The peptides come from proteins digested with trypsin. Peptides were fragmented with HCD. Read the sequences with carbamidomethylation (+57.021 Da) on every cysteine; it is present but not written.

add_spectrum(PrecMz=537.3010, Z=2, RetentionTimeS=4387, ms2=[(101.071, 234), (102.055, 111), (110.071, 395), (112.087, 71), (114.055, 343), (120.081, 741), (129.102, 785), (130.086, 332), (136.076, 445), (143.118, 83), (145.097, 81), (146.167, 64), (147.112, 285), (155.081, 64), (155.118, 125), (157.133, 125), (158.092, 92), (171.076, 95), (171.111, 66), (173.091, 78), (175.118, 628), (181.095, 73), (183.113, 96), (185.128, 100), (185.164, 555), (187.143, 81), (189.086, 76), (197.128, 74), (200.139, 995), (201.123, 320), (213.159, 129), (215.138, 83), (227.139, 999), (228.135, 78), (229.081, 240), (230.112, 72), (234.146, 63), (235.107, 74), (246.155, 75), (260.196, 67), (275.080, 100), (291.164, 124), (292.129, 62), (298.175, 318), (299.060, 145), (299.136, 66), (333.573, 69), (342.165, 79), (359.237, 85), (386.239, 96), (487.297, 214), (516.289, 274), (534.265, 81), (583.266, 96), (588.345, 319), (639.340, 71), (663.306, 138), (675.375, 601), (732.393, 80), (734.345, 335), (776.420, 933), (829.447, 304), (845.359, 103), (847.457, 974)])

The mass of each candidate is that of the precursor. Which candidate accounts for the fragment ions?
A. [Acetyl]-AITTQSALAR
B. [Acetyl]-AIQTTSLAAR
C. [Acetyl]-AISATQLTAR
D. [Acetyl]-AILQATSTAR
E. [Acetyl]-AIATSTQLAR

E
Counting the matched b and y ions gives 6 for A, 5 for B, 6 for C, 5 for D and 11 for E.

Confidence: very high
Peak labels:
175.118  y1
246.155  y2
359.237  y3
487.297  y4
588.345  y5
675.375  y6
776.420  y7
847.457  y8
114.055  b1
227.139  b2
298.175  b3
158.092  y1-NH3
829.447  y8-H2O
101.071  imm(Q)
112.087  imm(R-NH3)